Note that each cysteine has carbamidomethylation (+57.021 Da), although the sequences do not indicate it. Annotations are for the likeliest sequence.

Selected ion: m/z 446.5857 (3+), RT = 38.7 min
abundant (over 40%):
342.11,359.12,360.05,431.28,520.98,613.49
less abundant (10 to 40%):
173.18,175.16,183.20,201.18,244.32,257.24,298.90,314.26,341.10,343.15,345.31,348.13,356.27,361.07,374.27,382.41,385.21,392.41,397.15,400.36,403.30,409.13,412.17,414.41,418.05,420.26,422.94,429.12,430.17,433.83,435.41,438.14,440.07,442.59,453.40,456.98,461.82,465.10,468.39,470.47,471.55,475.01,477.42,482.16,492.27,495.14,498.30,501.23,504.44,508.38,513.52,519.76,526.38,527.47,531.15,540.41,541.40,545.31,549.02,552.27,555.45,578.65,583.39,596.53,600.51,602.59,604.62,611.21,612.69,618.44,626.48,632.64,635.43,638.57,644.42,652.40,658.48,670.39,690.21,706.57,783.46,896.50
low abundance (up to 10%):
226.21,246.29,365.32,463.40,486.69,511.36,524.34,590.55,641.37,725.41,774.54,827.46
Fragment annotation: 412.17 y3+; 541.40 y4+; 670.39 y5+; 783.46 y6+; 392.41 y6++; 896.50 y7+; 513.52 y8++; 549.02 y9++; 612.69 y10++; 555.45 b5+; 596.53 b10++
Peptide matches:
  IKAELLEEHQK: 90%
Calculated mass: 1336.7351 Da | Explained intensity: 13% | Backbone bonds with an ion: 9 of 10 | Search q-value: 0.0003 | From protein: Multifunctional fusion protein (ALDH4A1, A0A6J0SVU2) | Protein's organism: Pogona vitticeps | Observed mass: 1336.735 Da

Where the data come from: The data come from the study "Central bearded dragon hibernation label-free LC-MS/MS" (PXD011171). The biological source of the sample is Pogona vitticeps. The digest was prepared with trypsin. Spectra from Orbitrap Fusion Lumos. Fragment m/z values are accurate only to about 0.5.